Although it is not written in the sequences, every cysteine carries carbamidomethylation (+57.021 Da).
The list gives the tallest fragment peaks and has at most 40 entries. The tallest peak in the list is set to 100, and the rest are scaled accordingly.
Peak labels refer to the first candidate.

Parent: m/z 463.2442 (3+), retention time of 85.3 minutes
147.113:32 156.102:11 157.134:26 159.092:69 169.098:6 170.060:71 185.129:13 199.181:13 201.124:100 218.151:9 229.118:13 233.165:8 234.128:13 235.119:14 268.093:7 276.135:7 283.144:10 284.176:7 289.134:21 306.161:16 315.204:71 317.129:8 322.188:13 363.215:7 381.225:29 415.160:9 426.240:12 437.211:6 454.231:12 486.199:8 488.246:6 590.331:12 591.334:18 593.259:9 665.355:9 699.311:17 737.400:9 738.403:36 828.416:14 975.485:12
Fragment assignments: y1 +K at 147.113, y2 +H at 284.176, y3 +P at 381.225, y5 +FH at 665.355, y6 +Y at 828.416, y7 +F at 975.485, y7++ at 488.246, b2 +DI at 229.118, y3-H2O at 363.215, a2 at 201.124
Possible peptides:
1. DIALFYFHPHK	0.99
PTMs: none | Formula: C69H94N16O15 | Intensity explained: 29% | Bonds covered: 7 of 10 | Protein: GB1/RHD3-type G domain-containing protein (101742225, A0A8R1WMJ9) | Measured neutral mass: 1386.711 Da | Residues the ladder does not order: D1-I2, A3-L4, F7-H8

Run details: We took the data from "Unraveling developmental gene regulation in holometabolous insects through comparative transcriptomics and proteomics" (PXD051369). The biological material was derived from Bombyx mori. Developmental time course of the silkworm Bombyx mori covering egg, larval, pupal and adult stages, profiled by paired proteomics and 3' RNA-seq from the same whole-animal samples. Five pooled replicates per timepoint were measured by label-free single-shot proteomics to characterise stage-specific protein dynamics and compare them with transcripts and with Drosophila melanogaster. The sample: material: whole animal; time: pupa, day 3 post-pupation; stage: pupa. Peptides were generated by digestion with trypsin. For these measurements the instrument was Orbitrap Exploris 480 and fragmentation was done by HCD.